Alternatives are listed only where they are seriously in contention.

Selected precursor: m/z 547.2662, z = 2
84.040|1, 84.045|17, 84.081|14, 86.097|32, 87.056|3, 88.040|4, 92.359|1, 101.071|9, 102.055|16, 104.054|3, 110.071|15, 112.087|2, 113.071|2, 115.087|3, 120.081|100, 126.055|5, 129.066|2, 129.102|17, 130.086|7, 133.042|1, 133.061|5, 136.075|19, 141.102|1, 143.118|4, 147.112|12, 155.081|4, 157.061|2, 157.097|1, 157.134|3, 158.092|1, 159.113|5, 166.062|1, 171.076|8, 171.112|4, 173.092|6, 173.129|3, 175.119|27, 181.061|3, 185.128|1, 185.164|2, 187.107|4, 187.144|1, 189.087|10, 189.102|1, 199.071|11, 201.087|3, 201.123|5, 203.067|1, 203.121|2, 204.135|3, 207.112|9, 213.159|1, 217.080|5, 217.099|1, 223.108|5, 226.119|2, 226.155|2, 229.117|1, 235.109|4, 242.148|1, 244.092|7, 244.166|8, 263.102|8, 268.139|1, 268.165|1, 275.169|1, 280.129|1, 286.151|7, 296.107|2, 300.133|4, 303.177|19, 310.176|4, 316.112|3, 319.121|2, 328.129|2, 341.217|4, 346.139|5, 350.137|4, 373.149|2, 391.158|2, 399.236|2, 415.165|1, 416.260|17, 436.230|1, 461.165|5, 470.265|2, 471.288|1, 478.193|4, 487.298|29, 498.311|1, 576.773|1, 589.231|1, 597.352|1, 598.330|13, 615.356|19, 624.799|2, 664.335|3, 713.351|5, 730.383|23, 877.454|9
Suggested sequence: ESFDQAIQR
Confidence: very strong
Mass error: -2.0 ppm
Share of listed intensity explained: 64%
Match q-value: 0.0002
Order taken from the database: E1-S2
Annotated peaks: imm(E-H2O) (84.045) | imm(L/I) (86.097) | imm(D) (88.040) | imm(Q) (101.071) | a1 (102.055) | imm(R-NH3) (112.087) | imm(F) (120.081) | internal AI-CO (157.134) | y1-NH3 (158.092) | y1 (175.119) | internal AI (185.128) | a2 (189.087) | b2-H2O (199.071) | internal SF-CO (207.112) | b2 (217.080) | internal SF (235.109) | internal IQ (242.148) | internal DQ (244.092) | internal FD (263.102) | y2-NH3 (286.151) | y2 (303.177) | b3-H2O (346.139) | internal FDQ (391.158) | y3-NH3 (399.236) | y3 (416.260) | b4-H2O (461.165) | internal SFDQ (478.193) | y4 (487.298) | y5-NH3 (598.330) | y5 (615.356) | y6-NH3 (713.351) | y6 (730.383) | y7 (877.454)

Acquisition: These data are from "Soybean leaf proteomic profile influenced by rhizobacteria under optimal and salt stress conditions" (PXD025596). Biological source: Glycine max. The sample: material: leaf; setting: growth chamber, vermiculite; time: 28 days after planting. Protein cleavage by trypsin. Recorded on Q Exactive HF.